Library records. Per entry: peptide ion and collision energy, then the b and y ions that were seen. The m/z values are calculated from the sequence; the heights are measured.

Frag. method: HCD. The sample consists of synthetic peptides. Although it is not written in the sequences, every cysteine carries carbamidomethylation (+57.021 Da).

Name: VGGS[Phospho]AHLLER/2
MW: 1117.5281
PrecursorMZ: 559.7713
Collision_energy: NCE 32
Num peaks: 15
157.0972 16 b2
175.1190 38 y1
214.1186 3 b3
304.1616 24 y2
334.1979 27 y5++
369.7165 15 y6++
417.2456 60 y3
453.2157 4 y7++
510.2371 32 y9++
530.3297 74 y4
589.2130 5 b6
667.3886 100 y5
702.2971 3 b7
738.4257 27 y6
1019.4670 6 y9

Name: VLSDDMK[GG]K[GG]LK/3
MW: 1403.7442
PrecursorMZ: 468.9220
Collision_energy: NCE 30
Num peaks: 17
147.1128 33 y1
213.1598 27 b2
260.1969 20 y2
372.7400 3 y4++
438.2602 12 y5++
495.7737 23 y6++
502.3347 43 y3
530.2457 1 b5
553.2872 20 y7++
573.2846 3 b8++
596.8032 100 y8++
653.3452 39 y9++
744.4727 29 y4
875.5131 13 y5
990.5401 15 y6
1105.5670 7 y7
1192.5990 5 y8

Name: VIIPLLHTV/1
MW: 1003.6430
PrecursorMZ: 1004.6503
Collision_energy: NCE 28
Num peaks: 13
213.1598 8 b2
326.2438 7 b3
356.1928 45 y3
423.2966 14 b4
469.2769 15 y4
536.3807 24 b5
582.3610 2 y5
649.4647 19 b6
679.4138 100 y6
786.5236 32 b7
792.4978 14 y7
887.5713 21 b8
905.5818 3 y8